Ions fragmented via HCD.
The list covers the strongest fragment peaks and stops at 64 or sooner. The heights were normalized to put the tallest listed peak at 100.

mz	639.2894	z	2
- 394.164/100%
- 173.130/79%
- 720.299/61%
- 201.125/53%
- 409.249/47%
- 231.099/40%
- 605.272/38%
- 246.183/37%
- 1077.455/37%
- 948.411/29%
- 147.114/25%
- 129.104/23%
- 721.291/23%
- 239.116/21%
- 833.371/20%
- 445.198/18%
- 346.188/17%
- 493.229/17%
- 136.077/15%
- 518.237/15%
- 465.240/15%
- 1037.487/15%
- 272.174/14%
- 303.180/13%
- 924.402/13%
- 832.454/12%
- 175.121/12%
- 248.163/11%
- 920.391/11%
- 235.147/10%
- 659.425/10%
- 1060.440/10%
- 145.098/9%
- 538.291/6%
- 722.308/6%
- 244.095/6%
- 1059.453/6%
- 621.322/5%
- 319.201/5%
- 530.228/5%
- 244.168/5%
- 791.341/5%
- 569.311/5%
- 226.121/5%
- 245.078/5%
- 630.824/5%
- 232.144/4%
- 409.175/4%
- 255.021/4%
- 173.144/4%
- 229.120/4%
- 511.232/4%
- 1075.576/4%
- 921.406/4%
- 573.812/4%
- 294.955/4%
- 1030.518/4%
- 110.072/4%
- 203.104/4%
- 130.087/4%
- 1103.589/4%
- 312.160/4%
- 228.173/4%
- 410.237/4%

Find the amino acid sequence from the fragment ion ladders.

Precursor record: m/z 639.2894 | charge 2+ | neutral mass 1276.564 Da.

y ladder from the C-terminus, baseline water + proton = 19.018:
y1 175.121: +156.103 = R
y2 232.144: +57.023 = G
y3 346.188: +114.044 = N
y5 518.237: +172.049 = possibly D + G (order not shown)
y6 605.272: +87.035 = S
y7 720.299: +115.027 = D
y9 948.411: +228.112 = possibly D + L/I, or E + V, or M + P (order not shown)
y10 1077.455: +129.044 = possibly E
Taking the last y ion from MH+ leaves 200.12 = possibly L/I + S, or T + V (order not shown)

b series (read from the N-terminus; start 1.007, a proton):
b2 201.125: +200.118 = possibly L/I + S, or T + V (order not shown)
b4 445.198: +244.073 = possibly D + E, or M(+15.99) + P (order not shown)

b 445.198 plus y 948.411 differs from the neutral mass plus two protons by 115.03 = D
b 445.198 plus y 720.299 differs from the neutral mass plus two protons by 113.08 = L/I

That gives <gap 200.118><gap 129.044>DLDS<gap 172.049>NGR; these steps do not settle the rest. Mass does not tell L from I, so L stands for either.

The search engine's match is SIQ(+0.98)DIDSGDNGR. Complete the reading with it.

SI accounts for the 200.118 gap (calc. 200.116).
Q(+0.98) accounts for the 129.044 gap (calc. 129.043).
GD accounts for the 172.049 gap (calc. 172.048).
The peptide's calculated mass is 1276.553 Da.

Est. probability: 99%
Peak labels: y1 (175.121), y2 (232.144), y3 (346.188), y5 (518.237), y6 (605.272), y7 (720.299), y9 (948.411), y10 (1077.455), b2 (201.125), b4 (445.198), y10-H2O (1059.453), y10-H2O(2+) (530.228), b3-H2O (312.160), a2 (173.130)